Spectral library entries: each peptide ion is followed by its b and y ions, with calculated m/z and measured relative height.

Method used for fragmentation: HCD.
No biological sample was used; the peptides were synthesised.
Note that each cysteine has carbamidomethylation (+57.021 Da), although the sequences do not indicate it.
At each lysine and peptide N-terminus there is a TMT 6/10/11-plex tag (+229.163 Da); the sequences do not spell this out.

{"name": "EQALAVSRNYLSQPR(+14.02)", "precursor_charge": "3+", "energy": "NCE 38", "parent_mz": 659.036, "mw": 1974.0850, "mz": [189.13,286.19,359.21,414.25,487.27,501.28,524.29,542.82,558.31,567.80,599.84,614.36,617.34,652.86,671.39,681.37,709.40,737.91,742.43,744.92,777.43,781.43,808.95,841.50,845.46,891.47,893.99,928.53], "y": [54,44,48,13,43,58,5,31,100,10,30,41,8,12,76,37,10,26,95,18,28,45,40,27,49,39,7,10], "ann": ["y1","y2","b1","y3","b2","y4","y8^2+","b8^2+","b3","y9^2+","b9^2+","y5","y10^2+","y11^2+","b4","b10^2+","y12^2+","b11^2+","b5","y13^2+","y6","b12^2+","y14^2+","b6","b13^2+","y7","b14^2+","b7"]}

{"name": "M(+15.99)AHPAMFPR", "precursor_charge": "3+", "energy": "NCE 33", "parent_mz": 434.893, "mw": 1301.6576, "mz": [175.12,272.17,293.15,341.68,359.69,377.21,419.24,442.72,448.24,550.28,585.30,621.32,718.37], "y": [29,26,21,3,62,37,35,4,40,99,38,100,73], "ann": ["y1","y2","b3^2+","b4^2+","y6^2+","b1","y3","b6^2+","b2","y4","b3","y5","y6"]}

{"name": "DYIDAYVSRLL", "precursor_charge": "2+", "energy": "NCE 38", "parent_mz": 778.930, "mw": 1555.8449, "mz": [245.19,345.20,401.29,488.32,508.26,587.39,621.34,656.84,713.38,736.37,750.45,807.41,821.49,936.51,970.47,1049.60,1069.54,1156.57,1212.66], "y": [11,75,7,7,39,7,18,36,7,100,11,61,100,18,43,11,14,7,25], "ann": ["y2","b1","y3","y4","b2","y5","b3","b9^2+","b10^2+","b4","y6","b5","y7","y8","b6","y9","b7","b8","y10"]}

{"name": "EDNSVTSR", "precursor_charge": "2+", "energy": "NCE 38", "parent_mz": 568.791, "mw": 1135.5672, "mz": [175.12,359.21,474.24,588.28,663.34,675.31,774.38,778.37,875.43,962.46], "y": [100,25,85,30,72,99,66,37,27,21], "ann": ["y1","b1","b2","b3","y6","b4","b5","y7","b6","b7"]}

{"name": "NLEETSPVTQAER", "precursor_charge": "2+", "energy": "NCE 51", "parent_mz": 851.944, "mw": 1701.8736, "mz": [175.12,304.16,344.21,375.20,457.30,503.26,586.34,604.30,703.37,715.38,800.43,816.43,903.46], "y": [63,5,100,5,39,4,48,4,2,31,3,11,6], "ann": ["y1","y2","b1","y3","b2","y4","b3","y5","y6","b4","y7","b5","b6"]}

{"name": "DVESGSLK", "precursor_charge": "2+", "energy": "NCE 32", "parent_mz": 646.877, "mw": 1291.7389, "mz": [345.20,376.28,444.27,489.36,573.31,576.39,633.41,660.34,717.36,720.45,804.39,849.49,917.48,948.56], "y": [100,83,50,17,92,17,42,33,17,92,25,58,25,58], "ann": ["b1","y1","b2","y2","b3","y3","y4","b4","b5","y5","b6","y6","b7","y7"]}

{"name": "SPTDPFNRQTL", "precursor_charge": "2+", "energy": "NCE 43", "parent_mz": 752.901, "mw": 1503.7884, "mz": [132.10,233.15,317.20,361.21,414.26,517.31,572.80,630.33,727.38,778.42,874.45,875.47,988.49,990.50,1188.60], "y": [5,3,62,1,1,4,2,96,5,2,4,100,2,1,4], "ann": ["y1","y2","b1","y3","b2","y4","b8^2+","b4","b5","y6","b6","y7","b7","y8","y10"]}

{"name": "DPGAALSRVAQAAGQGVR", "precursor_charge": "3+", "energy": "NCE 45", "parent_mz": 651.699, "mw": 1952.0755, "mz": [175.12,274.19,331.21,345.20,442.25,459.27,499.27,516.29,548.82,556.82,570.31,584.34,587.33,600.33,641.35,648.37,656.88,658.36,683.89,692.39,719.40,727.91,747.91,754.43,756.42,786.42,804.95,811.94,840.45,841.46,857.46,956.53,1167.67,1295.73,1366.76,1437.80,1494.82], "y": [75,3,9,100,7,5,29,15,3,3,54,8,17,2,73,18,3,29,10,6,9,4,12,16,10,19,81,4,12,10,47,31,5,10,7,2,6], "ann": ["y1","y2","y3","b1","b2","y4","b3","y5","b9^2+","y11^2+","b4","b10^2+","y6","y12^2+","b5","b11^2+","y13^2+","y7","b12^2+","y14^2+","b13^2+","y15^2+","b14^2+","b6","y16^2+","y8","y17^2+","b15^2+","b16^2+","b7","y9","y10","b10","b11","b12","b13","b14"]}

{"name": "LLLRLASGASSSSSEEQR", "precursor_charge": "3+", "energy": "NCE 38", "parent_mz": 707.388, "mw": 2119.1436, "mz": [175.12,303.18,343.25,363.27,419.81,432.22,455.33,456.34,498.84,527.35,561.26,562.87,569.42,606.39,648.29,649.90,693.42,735.33,736.94,780.45,822.36,832.91,844.97,889.46,973.52,996.42,1067.46,1124.48,1211.51,1282.55,1395.63], "y": [66,100,36,27,4,27,7,27,5,8,5,13,15,15,11,13,29,17,18,27,17,6,43,17,13,18,5,9,11,7,5], "ann": ["y1","y2","b1","b4^2+","b5^2+","y3","b6^2+","b2","b7^2+","b8^2+","y4","b9^2+","b3","b10^2+","y5","b11^2+","b12^2+","y6","b13^2+","b14^2+","y7","y16^2+","b15^2+","y17^2+","b17^2+","y9","y10","y11","y12","y13","y14"]}

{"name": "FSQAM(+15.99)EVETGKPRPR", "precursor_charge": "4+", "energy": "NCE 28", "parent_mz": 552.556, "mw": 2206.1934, "mz": [175.12,272.17,347.56,390.57,423.59,464.27,466.61,470.31,515.62,520.83,539.30,585.35,592.33,634.89,646.02,663.37,699.41,772.92,810.40,939.44], "y": [10,5,45,5,45,10,10,15,30,30,20,100,50,60,10,75,55,10,10,20], "ann": ["y1","y2","y7^3+","y8^3+","y9^3+","b2","y10^3+","y6^2+","y11^3+","y7^2+","y12^3+","y8^2+","b3","y9^2+","b13^3+","b4","y10^2+","y11^2+","b5","b6"]}